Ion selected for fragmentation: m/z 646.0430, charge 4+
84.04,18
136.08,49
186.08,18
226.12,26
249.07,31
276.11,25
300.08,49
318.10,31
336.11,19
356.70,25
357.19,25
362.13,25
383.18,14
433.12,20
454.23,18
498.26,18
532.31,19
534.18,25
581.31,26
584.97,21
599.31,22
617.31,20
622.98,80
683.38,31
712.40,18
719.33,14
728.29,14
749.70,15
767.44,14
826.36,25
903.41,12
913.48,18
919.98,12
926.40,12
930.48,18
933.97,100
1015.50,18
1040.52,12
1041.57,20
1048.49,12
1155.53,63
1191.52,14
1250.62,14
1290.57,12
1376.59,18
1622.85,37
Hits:
  (cam)-RFHTLSGGKPQVEGAEDYTDSDD	low
  RFH(cam)TLSGGKPQVEGAEDYTDSDD	very low
Same sequence; the site is what is uncertain.
Neutral mass: 2580.143 Da
Explained peaks for the leading candidate:
136.08	Imm-Y
226.12	PQ internal
249.07	y2
318.10	y3-H2O
336.11	y3
356.70	b5^2
433.12	y4-H2O
498.26	b3
534.18	y5-H2O
581.31	b4-H2O
599.31	b4
622.98	b17^3
683.38	b12^2
712.40	b5
913.48	b8
926.40	y18-H2O^2
933.97	b17^2
1015.50	b18^2
1041.57	b9
1622.85	b15

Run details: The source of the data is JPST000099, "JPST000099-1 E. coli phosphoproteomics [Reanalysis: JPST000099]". Sampled organism(s): Escherichia coli. Digestion: trypsin. Which instrument? TripleTOF 5600.